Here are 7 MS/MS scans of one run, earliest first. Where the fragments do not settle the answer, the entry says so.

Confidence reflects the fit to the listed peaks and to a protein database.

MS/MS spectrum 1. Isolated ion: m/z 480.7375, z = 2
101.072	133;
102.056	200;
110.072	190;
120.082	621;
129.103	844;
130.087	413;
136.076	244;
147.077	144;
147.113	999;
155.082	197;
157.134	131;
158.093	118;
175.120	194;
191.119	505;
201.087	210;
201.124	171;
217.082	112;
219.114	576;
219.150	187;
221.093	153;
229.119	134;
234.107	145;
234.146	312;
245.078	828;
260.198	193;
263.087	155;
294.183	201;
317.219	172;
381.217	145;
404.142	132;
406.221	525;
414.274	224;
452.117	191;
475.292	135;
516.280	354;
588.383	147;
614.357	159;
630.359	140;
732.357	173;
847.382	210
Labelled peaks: 147.113 y1 +K, 516.280 y6, 732.357 y8 +DT, 847.382 y9 +D, 229.119 b2 +LD, 129.103 y1-H2O, 130.087 y1-NH3, 201.124 a2
Top hit: LDDTPSGAGK, 90%
Calculated mass: 959.4560 Da
Explained intensity: 30%
Bonds covered: 4 of 9
From protein: Chromobox protein homolog 8 (CBX8, Q9HC52)

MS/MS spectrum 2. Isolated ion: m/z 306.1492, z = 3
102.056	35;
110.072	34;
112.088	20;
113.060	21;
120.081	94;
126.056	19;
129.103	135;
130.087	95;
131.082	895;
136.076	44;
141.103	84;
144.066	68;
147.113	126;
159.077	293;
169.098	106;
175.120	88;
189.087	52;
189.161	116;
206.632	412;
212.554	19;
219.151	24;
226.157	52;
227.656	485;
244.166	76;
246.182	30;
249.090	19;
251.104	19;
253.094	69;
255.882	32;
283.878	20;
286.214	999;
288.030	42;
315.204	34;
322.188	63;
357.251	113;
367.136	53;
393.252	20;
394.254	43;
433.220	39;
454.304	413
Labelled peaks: 175.120 y1 +R, 322.188 y2 +F, 253.094 b2 +DH, 367.136 b3 +N, 433.220 y3-H2O, 102.056 immonium E, 110.072 immonium H, 112.088 immonium R-NH3, 120.081 immonium F
Top hit: DHNVEFR, 85%; another sequence or form, 15%
Calculated mass: 915.4199 Da
Explained intensity: 9%
Bonds covered: 4 of 6
From protein: Large ribosomal subunit protein uL22m (MRPL22, Q9NWU5)

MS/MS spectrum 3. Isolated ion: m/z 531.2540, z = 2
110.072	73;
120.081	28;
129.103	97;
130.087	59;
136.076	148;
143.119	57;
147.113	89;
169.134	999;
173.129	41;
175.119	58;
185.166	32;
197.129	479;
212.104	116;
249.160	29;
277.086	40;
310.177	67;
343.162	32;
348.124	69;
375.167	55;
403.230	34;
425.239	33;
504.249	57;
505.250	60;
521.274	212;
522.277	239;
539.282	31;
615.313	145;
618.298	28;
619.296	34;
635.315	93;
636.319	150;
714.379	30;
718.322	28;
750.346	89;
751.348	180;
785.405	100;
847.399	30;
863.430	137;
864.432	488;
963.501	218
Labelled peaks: 175.119 y1 +R, 403.230 y3 +VE, 615.313 y5 +PD, 714.379 y6 +V, 277.086 b2 +M[+15.9949]E, 348.124 b3 +A
Top hit: M[+15.9949]EAVPDVER, 90%
Calculated mass: 1060.4859 Da
Explained intensity: 8%
Bonds covered: 5 of 8
From protein: (E3-independent) E2 ubiquitin-conjugating enzyme (UBE2O, Q9C0C9)

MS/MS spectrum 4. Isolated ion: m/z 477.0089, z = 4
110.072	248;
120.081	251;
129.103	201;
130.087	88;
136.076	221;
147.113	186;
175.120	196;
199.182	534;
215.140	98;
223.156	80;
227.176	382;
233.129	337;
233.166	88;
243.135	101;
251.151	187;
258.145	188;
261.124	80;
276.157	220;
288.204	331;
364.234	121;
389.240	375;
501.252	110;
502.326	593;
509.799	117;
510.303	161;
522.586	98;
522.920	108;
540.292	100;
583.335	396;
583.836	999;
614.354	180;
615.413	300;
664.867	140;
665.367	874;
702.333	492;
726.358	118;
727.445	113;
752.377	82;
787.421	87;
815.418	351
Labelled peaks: 175.120 y1 +R, 288.204 y2 +I, 540.292 y4 +HD, 522.586 y12 3+, 227.176 b2 +LL, 752.377 y6-CH4SO, 199.182 a2, 110.072 immonium H, 522.920 y12 3+ isotope
Top hit: LLLHLEELQM[+15.9949]EHDIR, 90%
Calculated mass: 1903.9826 Da
Explained intensity: 21%
Bonds covered: 5 of 14
From protein: Helicase MOV-10 (MOV10, Q9HCE1)
Probable second peptide in the scan: KLTEDDLILLEK, 3+, precursor 477.28. Ions: 147.113 y1, 276.157 y2, 389.240 y3, 502.326 y4, 615.413 y5, 702.333 b6, 815.418 b7

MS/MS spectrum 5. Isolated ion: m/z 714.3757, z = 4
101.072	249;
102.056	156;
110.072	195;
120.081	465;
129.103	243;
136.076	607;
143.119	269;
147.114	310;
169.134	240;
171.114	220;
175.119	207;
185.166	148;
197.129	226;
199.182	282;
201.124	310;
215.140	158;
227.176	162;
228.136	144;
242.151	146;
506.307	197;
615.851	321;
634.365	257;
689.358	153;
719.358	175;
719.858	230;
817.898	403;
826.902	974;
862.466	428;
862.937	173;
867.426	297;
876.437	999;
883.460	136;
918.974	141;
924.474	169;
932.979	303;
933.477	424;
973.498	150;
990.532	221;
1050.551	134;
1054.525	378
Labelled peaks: 147.114 y1 +K, 506.307 y4 +VM[+15.9949]L, 634.365 y5 +Q, 862.466 y7 +DI, 990.532 y8 +Q, 826.902 b15 2+, 876.437 b16 2+ +V, 932.979 b17 2+ +L, 1054.525 b19 2+ +QD, 129.103 y1-H2O, 973.498 y8-NH3, 817.898 b15-H2O 2+, 867.426 b16-H2O 2+, 924.474 b17-NH3 2+, 102.056 a1, 201.124 a2, 143.119 internal-VA-CO, 171.114 internal-VA, 228.136 internal-QV, 242.151 internal-LQ, 101.072 immonium Q, 933.477 b17 2+ isotope
Top hit: EVADEVTRPRPSGEEVLQDIQVM[+15.9949]LK, 90%
Calculated mass: 2853.4542 Da
Explained intensity: 64%
Bonds covered: 8 of 24
From protein: DNA replication licensing factor MCM5 (MCM5, P33992)

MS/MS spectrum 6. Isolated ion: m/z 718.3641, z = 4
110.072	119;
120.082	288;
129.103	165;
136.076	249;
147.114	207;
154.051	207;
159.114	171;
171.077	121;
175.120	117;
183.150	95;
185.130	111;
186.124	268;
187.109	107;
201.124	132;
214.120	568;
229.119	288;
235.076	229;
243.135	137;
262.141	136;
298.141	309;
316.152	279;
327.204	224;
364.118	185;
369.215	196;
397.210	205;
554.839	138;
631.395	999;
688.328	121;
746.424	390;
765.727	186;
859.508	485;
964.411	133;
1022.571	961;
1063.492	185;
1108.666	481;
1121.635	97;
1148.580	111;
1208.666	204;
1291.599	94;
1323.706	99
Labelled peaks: 147.114 y1 +K, 688.328 y11 2+, 235.076 b2 +SM[+15.9949], 364.118 b3 +E, 765.727 b21 3+, 129.103 y1-H2O, 171.077 b2-CH4SO, 110.072 immonium H, 120.082 immonium F
Top hit: SM[+15.9949]EIVPIGTTHVTLPVFGDHFEWNK, 60%; another sequence or form, 40%

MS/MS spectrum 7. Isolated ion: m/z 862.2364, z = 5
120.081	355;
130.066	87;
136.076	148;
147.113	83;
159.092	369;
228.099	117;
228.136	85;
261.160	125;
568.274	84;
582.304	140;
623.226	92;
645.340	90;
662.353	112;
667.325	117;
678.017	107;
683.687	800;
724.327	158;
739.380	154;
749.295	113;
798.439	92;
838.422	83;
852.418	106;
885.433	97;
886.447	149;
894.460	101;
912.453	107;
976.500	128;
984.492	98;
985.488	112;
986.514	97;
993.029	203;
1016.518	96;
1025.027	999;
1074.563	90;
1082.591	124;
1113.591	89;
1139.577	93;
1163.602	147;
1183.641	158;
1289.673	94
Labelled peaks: 147.113 y1 +K, 261.160 y2 +N, 852.418 y7, 1163.602 y10 +PTL, 582.304 y10 2+, 976.500 y17 2+, 1025.027 y18 2+ +P, 683.687 y18 3+, 1074.563 y19 2+ +V, 912.453 b10, 1139.577 b12 +VQ, 993.029 y18-CH4SO 2+, 1016.518 y18-NH3 2+, 228.099 b3-H2O, 228.136 internal-QV, 568.274 internal-PEAAAQ, 120.081 immonium F, 159.092 immonium W
Top hit: GSTPEAAAQVVQWVSFADSDIVPPASTWVFPTLGIM[+15.9949]HHNK, 60%; another sequence or form, 40%

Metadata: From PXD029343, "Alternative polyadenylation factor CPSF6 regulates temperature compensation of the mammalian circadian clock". Sample species: Homo sapiens. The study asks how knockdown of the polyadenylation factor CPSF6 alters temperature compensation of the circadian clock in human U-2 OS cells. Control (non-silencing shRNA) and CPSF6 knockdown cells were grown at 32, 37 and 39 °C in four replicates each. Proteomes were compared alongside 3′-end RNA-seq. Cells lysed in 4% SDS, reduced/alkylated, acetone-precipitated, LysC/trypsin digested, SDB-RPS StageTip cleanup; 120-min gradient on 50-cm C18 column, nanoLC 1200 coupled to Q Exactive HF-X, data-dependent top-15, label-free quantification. The sample: strain: U-2 OS; material: cells. The peptides result from digestion with trypsin. Precursors were fragmented using HCD.